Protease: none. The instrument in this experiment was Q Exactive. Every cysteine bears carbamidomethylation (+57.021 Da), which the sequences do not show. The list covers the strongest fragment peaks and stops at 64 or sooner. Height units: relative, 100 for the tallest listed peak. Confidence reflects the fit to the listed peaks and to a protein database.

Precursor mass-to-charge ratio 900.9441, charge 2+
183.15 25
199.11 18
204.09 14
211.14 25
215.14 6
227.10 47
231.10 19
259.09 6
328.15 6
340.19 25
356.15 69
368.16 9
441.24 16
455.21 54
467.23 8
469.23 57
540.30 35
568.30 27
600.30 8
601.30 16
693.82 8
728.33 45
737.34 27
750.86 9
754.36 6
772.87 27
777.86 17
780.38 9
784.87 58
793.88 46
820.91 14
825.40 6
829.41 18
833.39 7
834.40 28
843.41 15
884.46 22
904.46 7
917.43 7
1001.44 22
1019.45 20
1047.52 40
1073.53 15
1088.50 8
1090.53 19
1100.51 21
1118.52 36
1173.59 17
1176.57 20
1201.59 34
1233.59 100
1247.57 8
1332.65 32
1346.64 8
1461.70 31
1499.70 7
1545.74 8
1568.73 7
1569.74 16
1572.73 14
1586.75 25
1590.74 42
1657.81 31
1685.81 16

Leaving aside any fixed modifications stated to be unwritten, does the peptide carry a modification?
None to report.

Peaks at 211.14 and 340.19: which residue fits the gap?
They sit 129.05 apart, and that matches glutamate (E) (residue mass 129.04).

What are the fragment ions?
183.15: a(2) | 199.11: internal PE-CO | 211.14: b(2) | 215.14: y(2) | 227.10: internal PE | 231.10: internal EE-CO | 259.09: internal EE | 340.19: b(3) | 356.15: internal PEE | 441.24: a(4) | 455.21: internal PEEV | 469.23: b(4) | 540.30: a(5) | 568.30: b(5) | 600.30: y(7) | 601.30: b(10)(2+) | 754.36: b(7) | 784.87: b(15)-H2O(2+) | 793.88: b(15)(2+) | 834.40: b(16)-H2O(2+) | 843.41: b(16)(2+) | 884.46: y(9) | 917.43: b(8) | 1047.52: y(10) | 1073.53: b(9) | 1173.59: a(10) | 1176.57: y(11) | 1201.59: b(10) | 1233.59: y(12) | 1332.65: y(13) | 1461.70: y(14) | 1499.70: b(14) | 1568.73: b(15)-H2O | 1572.73: y(15)-H2O | 1586.75: b(15) | 1590.74: y(15) | 1657.81: a(16) | 1685.81: b(16)

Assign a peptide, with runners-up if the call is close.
{"LPEEVGEYRQPSGGSVP": "99%"}

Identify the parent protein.
Low affinity immunoglobulin gamma Fc region receptor II (Fcgr2, P08101, Mus musculus), residues 257 to 273; the same sequence is also encoded elsewhere (other genes: 1).

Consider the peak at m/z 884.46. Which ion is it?
Assignment for m/z 884.46: y(9), i.e. the last 9 residues (RQPSGGSVP), charge 1+.

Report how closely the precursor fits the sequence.
m/z calculated: 900.9418. Resulting error: +2.6 ppm.

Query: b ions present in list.
b2, b3, b4, b5, b7, b8, b9, b10, b14, b15 and b16.